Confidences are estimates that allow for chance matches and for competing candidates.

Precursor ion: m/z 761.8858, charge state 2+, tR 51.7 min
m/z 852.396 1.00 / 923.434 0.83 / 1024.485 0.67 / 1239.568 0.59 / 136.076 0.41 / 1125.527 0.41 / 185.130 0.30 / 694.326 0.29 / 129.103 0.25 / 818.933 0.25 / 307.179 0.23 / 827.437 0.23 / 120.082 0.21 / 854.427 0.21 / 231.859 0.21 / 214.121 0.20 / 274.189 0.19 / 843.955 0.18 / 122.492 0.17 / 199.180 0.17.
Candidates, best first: unknown
Observed mass: 1521.757 Da

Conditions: Experimental condition: material: cells; genotype: wild type; treatment: electron donor: methanol; dose: 20 mM; medium: sulfate basal medium with cobalt and vitamin B12; time: mid-exponential phase. Enzymatic digestion was performed using trypsin. These are HCD spectra acquired on Orbitrap Exploris 480.